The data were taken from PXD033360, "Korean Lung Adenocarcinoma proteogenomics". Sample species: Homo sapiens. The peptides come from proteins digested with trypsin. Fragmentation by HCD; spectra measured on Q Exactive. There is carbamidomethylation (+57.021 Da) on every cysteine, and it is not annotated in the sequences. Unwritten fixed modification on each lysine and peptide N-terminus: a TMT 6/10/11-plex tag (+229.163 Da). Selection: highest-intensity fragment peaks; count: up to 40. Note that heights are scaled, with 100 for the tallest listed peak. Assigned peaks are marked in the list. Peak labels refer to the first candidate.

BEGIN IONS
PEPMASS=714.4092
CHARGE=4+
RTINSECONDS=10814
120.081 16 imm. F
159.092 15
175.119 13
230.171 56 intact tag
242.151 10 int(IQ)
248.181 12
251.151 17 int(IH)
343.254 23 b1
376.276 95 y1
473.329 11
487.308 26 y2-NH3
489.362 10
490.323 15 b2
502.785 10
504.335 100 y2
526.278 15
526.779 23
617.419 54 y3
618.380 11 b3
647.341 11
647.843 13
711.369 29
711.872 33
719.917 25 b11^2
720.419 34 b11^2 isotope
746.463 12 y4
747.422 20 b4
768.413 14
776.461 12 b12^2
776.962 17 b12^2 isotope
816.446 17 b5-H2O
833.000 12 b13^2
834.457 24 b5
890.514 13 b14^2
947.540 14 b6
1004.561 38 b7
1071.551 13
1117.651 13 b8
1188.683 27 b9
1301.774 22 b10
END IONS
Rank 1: IFQESIGLAIHLLDGGNTEIQK
Confidence: 0.99
Other contenders: none
Modifications: only the fixed ones | Formula: C123[13C]8H214N30[15N]2O38 | Calculated monoisotopic mass: 2853.6006 Da | Bond coverage: 18 of 21 | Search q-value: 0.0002 | Source protein: Inositol 1,4,5-trisphosphate-gated calcium channel ITPR3 (ITPR3, Q14573) | Position in protein: 1749-1770 | Protein's organism: Homo sapiens | Precursor neutral mass: 2853.608 Da | Residues the ladder does not order: G15-T18